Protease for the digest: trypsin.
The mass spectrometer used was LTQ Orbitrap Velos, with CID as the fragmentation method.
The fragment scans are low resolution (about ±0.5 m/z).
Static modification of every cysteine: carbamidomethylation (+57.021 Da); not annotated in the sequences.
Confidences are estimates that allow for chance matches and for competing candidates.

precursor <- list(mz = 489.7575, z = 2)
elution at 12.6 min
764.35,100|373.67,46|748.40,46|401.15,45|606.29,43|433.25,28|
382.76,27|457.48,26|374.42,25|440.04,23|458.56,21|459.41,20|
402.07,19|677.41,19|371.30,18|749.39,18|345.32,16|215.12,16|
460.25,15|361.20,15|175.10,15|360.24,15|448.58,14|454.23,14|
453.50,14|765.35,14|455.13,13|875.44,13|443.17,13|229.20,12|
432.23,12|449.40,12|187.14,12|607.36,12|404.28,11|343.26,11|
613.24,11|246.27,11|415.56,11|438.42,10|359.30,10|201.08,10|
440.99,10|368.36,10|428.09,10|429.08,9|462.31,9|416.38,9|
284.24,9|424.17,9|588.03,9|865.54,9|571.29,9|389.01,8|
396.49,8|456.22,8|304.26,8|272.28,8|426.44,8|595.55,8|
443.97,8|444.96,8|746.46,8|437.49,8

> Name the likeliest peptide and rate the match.
LTSANM(ox)VAR
Match probability: 99%

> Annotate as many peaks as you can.
175.10: y1
187.14: a2
215.12: b2
246.27: y2
284.24: b3-H2O
345.32: y3
373.67: y7-H2O²⁺
382.76: y7²⁺
433.25: y8²⁺
606.29: y5
607.36: y5 M+1
677.41: y6
746.46: y7-H2O
764.35: y7
765.35: y7 M+1
865.54: y8

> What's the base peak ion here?
For m/z 764.35, the assignment is y7: the last 7 residues (SANMVAR), charge 1+.

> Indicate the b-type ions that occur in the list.
b2.